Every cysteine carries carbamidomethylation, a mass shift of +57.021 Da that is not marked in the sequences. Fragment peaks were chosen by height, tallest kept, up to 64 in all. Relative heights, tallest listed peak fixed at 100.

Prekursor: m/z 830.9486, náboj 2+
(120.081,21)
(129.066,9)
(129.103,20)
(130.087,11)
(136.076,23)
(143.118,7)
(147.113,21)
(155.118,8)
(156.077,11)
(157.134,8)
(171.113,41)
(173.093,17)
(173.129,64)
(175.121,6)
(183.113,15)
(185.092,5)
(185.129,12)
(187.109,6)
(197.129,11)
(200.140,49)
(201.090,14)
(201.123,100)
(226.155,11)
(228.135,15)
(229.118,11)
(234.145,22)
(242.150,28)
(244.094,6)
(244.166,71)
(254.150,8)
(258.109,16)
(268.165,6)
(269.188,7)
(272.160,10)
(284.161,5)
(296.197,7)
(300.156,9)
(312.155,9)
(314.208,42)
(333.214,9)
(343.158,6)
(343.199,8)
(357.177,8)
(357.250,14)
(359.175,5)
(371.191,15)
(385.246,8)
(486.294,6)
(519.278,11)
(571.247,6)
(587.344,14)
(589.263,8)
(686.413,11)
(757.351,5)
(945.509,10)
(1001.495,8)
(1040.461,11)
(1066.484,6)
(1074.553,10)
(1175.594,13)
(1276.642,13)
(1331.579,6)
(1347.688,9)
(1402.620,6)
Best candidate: SLLATTECVVTEIPK
Probability: 99%
Modified residues: only the fixed ones | Precursor error: +4.4 ppm | Neutral mass: 1659.883 Da | Residues the ladder does not order: S1-L2, C8-V9
Matched peaks: 129.103 = y1-H2O, 130.087 = y1-NH3, 147.113 = y1, 157.134 = int. LA-CO, 173.093 = int. AT, 173.129 = a2, 183.113 = b2-H2O, 185.129 = int. LA, 201.123 = b2, 226.155 = y2-H2O, 244.166 = y2, 296.197 = b3-H2O, 314.208 = b3, 357.250 = y3, 359.175 = int. CVV, 385.246 = b4, 486.294 = b5, 587.344 = b6, 686.413 = y6, 945.509 = y8, 1074.553 = b10, 1175.594 = b11, 1276.642 = y11, 1347.688 = y12

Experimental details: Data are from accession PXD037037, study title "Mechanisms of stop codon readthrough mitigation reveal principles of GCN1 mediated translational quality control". The study's record names Caenorhabditis elegans and Homo sapiens. Protein cleavage by trypsin. Instrument: Q Exactive HF; fragmentation: HCD.